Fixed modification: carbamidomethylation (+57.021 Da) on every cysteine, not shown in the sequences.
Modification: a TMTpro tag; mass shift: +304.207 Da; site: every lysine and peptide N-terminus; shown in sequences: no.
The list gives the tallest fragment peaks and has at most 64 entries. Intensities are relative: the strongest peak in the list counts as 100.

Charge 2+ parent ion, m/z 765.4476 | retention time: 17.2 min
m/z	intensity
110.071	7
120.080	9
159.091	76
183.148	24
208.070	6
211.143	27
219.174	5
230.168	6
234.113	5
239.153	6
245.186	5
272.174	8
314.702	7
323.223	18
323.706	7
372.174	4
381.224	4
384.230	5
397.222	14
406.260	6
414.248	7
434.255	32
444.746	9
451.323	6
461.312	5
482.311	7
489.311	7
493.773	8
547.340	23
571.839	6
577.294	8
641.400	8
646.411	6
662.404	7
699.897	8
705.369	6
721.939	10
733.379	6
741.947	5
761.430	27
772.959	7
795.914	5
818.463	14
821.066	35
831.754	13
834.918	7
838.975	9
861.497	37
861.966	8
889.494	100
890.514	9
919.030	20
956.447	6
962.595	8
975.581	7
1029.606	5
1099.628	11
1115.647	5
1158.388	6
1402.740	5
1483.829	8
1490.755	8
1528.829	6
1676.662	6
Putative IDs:
* ELVDGAPLWLL (prob. 99%)
Modifications: only the fixed ones
Formula: C67[13C]7H117N13[15N]2O19
Calculated mass: 1528.8826 Da
Mass error: -1.3 ppm
Explained intensity: 45%
Backbone bonds with an ion: 8 of 10
From protein: F-box only protein 2 (FBXO2, Q9UK22)
Species: Homo sapiens
Measured neutral mass: 1528.881 Da
Stretches of unproven order: P7-L8
What each peak is:
110.071	7	?
120.080	9	?
159.091	76	W immonium
183.148	24	?
208.070	6	?
211.143	27	?
219.174	5	?
230.168	6	?
234.113	5	?
239.153	6	?
245.186	5	y2
272.174	8	?
314.702	7	?
323.223	18	?
323.706	7	?
372.174	4	?
381.224	4	?
384.230	5	?
397.222	14	PLW internal
406.260	6	a1
414.248	7	?
434.255	32	b1
444.746	9	?
451.323	6	?
461.312	5	?
482.311	7	?
489.311	7	?
493.773	8	?
547.340	23	b2
571.839	6	?
577.294	8	?
641.400	8	y5
646.411	6	b3
662.404	7	?
699.897	8	?
705.369	6	?
721.939	10	?
733.379	6	?
741.947	5	?
761.430	27	b4
772.959	7	?
795.914	5	?
818.463	14	b5
821.066	35	?
831.754	13	?
834.918	7	?
838.975	9	?
861.497	37	a6
861.966	8	?
889.494	100	b6
890.514	9	?
919.030	20	?
956.447	6	?
962.595	8	?
975.581	7	?
1029.606	5	?
1099.628	11	b8
1115.647	5	?
1158.388	6	?
1402.740	5	?
1483.829	8	?
1490.755	8	?
1528.829	6	?
1676.662	6	?

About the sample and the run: The sample comes from Homo sapiens. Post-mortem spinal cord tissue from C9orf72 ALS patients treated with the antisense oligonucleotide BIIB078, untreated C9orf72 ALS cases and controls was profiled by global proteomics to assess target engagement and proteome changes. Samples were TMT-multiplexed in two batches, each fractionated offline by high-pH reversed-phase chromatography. The sample: run type: fraction series; material: spinal cord tissue; extract: high-pH reversed-phase peptide fraction; fraction: 87. enzyme=trypsin. Which instrument and fragmentation? Orbitrap Astral and HCD.